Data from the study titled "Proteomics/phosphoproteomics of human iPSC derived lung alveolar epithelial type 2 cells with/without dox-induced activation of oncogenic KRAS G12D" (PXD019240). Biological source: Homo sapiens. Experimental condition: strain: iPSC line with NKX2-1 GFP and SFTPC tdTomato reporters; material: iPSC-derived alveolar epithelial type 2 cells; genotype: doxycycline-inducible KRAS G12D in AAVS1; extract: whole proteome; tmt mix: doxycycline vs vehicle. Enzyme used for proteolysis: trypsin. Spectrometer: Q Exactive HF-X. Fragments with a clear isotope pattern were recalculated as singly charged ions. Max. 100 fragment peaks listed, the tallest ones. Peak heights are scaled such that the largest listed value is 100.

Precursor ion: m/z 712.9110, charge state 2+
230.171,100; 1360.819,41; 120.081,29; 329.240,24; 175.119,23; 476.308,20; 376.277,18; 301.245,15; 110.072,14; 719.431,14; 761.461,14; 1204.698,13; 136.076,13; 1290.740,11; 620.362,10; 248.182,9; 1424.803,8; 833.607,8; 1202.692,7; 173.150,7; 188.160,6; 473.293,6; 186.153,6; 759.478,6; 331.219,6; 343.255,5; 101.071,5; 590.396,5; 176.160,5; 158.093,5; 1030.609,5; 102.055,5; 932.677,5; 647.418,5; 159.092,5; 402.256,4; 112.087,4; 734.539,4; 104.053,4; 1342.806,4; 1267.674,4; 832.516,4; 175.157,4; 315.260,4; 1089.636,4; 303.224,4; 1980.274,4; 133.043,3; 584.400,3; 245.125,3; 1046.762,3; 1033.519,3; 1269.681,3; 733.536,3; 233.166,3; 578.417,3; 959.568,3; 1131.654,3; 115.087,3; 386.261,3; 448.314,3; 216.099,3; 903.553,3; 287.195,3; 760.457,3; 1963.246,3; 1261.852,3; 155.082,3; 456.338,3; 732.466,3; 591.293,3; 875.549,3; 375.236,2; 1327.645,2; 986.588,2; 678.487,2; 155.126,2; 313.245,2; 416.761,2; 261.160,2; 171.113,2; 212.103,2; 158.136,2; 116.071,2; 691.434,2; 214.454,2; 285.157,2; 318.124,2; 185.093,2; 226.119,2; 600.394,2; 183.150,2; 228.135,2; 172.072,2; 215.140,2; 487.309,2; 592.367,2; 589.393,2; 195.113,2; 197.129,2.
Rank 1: (tmt)-TAAFVLAM(ox)LSR (near certain)
Elemental formula: C61[13C]4H110N15[15N]O17S
Theoretical neutral mass: 1423.8060 Da
Mass error: +1.0 ppm
Cleavages seen: 9 of 10
Precursor neutral mass: 1423.807 Da
Order taken from the database: L9-S10
Peak assignments:
y_1	175.12
y_3	375.24
b_1	331.22
b_2	402.26
b_3	473.29
b_4	620.36
b_5	719.43
b_6	832.52
b_7	903.55
y_1-NH3	158.09
y_2-NH3	245.13
y_9-CH4SO	959.57
y_10-CH4SO	1030.61
b_8-CH4SO	986.59
a_1	303.22
a_4	592.37
a_5	691.43
M immonium	104.05
R-NH3 immonium	112.09
F immonium	120.08
intact tag	230.17